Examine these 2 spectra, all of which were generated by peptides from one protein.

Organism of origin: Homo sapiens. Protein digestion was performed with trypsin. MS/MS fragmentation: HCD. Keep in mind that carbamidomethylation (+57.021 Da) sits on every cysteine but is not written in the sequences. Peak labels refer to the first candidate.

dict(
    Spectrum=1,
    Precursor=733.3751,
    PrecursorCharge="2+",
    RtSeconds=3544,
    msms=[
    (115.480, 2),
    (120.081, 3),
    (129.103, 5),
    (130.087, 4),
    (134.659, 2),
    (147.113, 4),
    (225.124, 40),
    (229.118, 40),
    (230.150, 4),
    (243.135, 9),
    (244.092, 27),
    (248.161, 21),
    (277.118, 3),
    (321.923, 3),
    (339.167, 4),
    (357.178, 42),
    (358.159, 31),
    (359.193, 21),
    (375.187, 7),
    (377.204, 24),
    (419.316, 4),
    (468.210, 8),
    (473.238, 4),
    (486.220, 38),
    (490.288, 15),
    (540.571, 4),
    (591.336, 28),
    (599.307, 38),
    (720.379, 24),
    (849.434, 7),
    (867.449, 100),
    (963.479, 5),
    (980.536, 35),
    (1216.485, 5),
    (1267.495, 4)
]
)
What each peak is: [(147.113, "y1"), (248.161, "y2"), (377.204, "y3"), (490.288, "y4"), (591.336, "y5"), (720.379, "y6"), (867.449, "y7"), (980.536, "y8"), (243.135, "b2"), (358.159, "b3"), (486.220, "b4"), (599.307, "b5"), (129.103, "y1-H2O"), (130.087, "y1-NH3"), (230.150, "y2-H2O"), (359.193, "y3-H2O"), (849.434, "y7-H2O"), (225.124, "b2-H2O"), (468.210, "b4-H2O"), (229.118, "LD internal"), (244.092, "DQ internal"), (277.118, "FE internal"), (357.178, "LDQ internal"), (120.081, "immonium F")]
Best hit: [Acetyl]-SLDQIFETLETK
Conf.: secure, 99%

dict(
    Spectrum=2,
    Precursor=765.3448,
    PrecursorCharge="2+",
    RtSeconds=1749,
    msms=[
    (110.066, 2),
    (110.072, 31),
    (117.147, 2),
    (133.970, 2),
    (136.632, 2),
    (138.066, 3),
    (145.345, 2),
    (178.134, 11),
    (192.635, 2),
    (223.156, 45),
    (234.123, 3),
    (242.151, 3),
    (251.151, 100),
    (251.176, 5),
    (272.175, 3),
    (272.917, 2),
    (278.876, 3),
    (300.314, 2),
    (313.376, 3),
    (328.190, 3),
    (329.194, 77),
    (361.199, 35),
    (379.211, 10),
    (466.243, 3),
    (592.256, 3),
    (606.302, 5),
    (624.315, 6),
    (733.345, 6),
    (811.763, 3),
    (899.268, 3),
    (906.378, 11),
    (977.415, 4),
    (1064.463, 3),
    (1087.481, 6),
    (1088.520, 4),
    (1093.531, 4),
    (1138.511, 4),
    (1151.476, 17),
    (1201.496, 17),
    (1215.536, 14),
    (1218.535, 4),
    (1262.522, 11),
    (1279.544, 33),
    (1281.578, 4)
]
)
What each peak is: [(272.175, "y2"), (329.194, "y3"), (906.378, "y7"), (977.415, "y8"), (1064.463, "y9"), (1151.476, "y10"), (1279.544, "y11"), (251.151, "b2"), (379.211, "b3"), (466.243, "b4"), (624.315, "b6"), (1201.496, "b10"), (1087.481, "y10-CH4SO"), (1215.536, "y11-CH4SO"), (1262.522, "y11-NH3"), (361.199, "b3-H2O"), (606.302, "b6-H2O"), (592.256, "b10-H2O^2+"), (223.156, "a2"), (733.345, "precursor-CH4SO^2+"), (242.151, "LQ internal"), (110.072, "immonium H")]
Best hit: HLQSSAWEM[Oxidation]DGPR
Conf.: secure, 99%

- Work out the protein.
  Cell division cycle-associated protein 4 (CDCA4, Q9BXL8).

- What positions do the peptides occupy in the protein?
  HLQSSAWEMDGPR (140-152), SLDQIFETLETK (161-172).

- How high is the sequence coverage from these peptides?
  25 out of 241 residues (10%).